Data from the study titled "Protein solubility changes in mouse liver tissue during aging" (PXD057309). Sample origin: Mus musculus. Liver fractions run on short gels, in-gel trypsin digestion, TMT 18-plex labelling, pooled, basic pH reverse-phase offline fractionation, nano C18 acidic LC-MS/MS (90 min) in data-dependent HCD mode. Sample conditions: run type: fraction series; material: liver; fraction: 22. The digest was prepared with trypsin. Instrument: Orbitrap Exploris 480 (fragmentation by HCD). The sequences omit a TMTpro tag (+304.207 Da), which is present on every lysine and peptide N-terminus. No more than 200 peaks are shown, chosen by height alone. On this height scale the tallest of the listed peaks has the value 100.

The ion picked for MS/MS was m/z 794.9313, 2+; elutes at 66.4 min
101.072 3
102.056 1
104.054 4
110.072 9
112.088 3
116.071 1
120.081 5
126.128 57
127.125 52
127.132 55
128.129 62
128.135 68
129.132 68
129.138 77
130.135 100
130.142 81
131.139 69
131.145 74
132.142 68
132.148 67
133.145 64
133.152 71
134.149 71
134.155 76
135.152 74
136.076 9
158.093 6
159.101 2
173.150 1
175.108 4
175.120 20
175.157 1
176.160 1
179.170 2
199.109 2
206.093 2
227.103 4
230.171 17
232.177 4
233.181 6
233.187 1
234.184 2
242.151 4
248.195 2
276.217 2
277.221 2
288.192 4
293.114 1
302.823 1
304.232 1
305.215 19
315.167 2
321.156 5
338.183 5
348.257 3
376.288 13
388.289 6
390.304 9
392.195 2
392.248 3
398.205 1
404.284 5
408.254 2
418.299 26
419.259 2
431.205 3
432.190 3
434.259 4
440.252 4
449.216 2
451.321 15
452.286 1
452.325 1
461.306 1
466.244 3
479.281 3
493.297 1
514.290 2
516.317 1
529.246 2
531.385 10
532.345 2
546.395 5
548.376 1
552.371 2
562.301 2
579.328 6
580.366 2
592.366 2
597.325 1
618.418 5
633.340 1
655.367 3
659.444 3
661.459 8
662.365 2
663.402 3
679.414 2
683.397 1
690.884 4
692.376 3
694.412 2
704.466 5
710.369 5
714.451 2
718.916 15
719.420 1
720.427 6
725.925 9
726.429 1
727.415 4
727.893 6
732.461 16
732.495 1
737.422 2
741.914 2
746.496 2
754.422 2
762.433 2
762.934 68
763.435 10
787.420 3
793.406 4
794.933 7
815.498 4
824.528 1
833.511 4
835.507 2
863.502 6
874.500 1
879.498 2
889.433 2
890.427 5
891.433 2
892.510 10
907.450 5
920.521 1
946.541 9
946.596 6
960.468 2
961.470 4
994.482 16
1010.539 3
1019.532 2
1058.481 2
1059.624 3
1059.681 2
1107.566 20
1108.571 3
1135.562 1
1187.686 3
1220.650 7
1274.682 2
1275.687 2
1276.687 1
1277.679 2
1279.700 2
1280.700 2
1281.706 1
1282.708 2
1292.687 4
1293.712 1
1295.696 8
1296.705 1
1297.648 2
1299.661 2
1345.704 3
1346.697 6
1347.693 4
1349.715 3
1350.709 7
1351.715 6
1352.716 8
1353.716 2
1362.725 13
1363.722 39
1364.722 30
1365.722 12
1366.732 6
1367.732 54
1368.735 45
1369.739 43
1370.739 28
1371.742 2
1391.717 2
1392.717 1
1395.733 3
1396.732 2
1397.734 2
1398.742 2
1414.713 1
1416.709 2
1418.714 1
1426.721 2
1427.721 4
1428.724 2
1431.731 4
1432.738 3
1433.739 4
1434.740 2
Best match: LLSNM[Oxidation]MLQYR
Confidence: 98%
Modifications: oxidation on M5 | Chemical formula: C63[13C]7H118N16[15N]2O19S2 | Error: +2.7 ppm | Share of listed intensity explained: 69% | Bonds covered: 9 of 9 | Protein match: Proteasome subunit beta type-8 (Psmb8, P28063) | Location: 154-163 | Neutral mass: 1587.848 Da | Residues whose order the peaks leave open: none
Assigned peaks:
* 130.14 = reporter ion
* 130.14 = reporter ion
* 129.14 = reporter ion
* 134.16 = reporter ion
* 131.15 = reporter ion
* 135.15 = reporter ion
* 133.15 = reporter ion
* 134.15 = reporter ion
* 131.14 = reporter ion
* 132.14 = reporter ion
* 762.93 = p-64(2+)
* 128.14 = reporter ion
* 129.13 = reporter ion
* 132.15 = reporter ion
* 133.15 = reporter ion
* 128.13 = reporter ion
* 126.13 = reporter ion
* 127.13 = reporter ion
* 127.13 = reporter ion
* 418.30 = b1
* 1107.57 = y9-64
* 175.12 = y1
* 305.22 = intact tag
* 732.46 = b4
* 994.48 = y8-64
* 763.44 = p-64(2+)+i
* 531.39 = b2
* 946.54 = b6-64
* 136.08 = imm. Y
* 390.30 = a1
* 794.93 = p(2+)
* 158.09 = y1-17
* 579.33 = y4
* 321.16 = y2-17
* 618.42 = b3
* 338.18 = y2
* 710.37 = y5
* 704.47 = a4
* 907.45 = y7-64
* 793.41 = y6-64
* 815.50 = b5-64
* 104.05 = imm. M
* 1059.62 = b7-64
* 112.09 = imm. R-17
* 1187.69 = b8-64
* 466.24 = y3
* 1010.54 = b6
* 101.07 = imm. Q
* 1108.57 = y9-64+i
* 562.30 = y4-17
* 1058.48 = y8
* 449.22 = y3-17
* 879.50 = b5
* 714.45 = b4-18
Probable second peptide in the scan: SSIAGLLLKPTNEK (3+), giving y1 451.32, b2 479.28, y2 580.37, b3 592.37, b4 663.40, y3 694.41, b5 720.43, b6 833.51, y5 892.51, b7 946.60, b8 1059.68